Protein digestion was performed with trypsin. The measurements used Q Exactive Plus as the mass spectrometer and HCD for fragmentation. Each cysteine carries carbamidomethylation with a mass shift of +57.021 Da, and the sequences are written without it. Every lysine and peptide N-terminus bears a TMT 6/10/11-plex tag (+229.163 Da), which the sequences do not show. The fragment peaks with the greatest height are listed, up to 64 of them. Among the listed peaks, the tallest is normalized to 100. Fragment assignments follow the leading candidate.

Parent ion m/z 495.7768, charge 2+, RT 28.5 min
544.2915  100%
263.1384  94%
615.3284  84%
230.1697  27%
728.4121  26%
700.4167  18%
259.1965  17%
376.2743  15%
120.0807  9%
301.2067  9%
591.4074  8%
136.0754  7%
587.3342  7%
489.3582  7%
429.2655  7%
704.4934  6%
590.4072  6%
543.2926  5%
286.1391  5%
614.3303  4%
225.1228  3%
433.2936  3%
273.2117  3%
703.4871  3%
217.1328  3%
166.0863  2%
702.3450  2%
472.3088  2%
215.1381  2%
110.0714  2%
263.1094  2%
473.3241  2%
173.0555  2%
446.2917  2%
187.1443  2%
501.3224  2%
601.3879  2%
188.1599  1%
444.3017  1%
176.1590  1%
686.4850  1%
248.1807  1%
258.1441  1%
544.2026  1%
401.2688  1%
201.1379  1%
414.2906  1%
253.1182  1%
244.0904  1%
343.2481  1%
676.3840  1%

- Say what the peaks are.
  166.0863 is y1 | 263.1384 is y2 | 301.2067 is b1 | 429.2655 is b2 | 544.2915 is b3 | 615.3284 is b4 | 728.4121 is b5 | 273.2117 is a1 | 401.2688 is a2 | 587.3342 is a4 | 700.4167 is a5 | 244.0904 is QD internal | 120.0807 is imm. F | 230.1697 is cleaved tag

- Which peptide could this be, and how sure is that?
  #1 AQDALPF 98%

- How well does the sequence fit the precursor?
  The theoretical m/z is 495.7765, which gives an error of +0.6 ppm.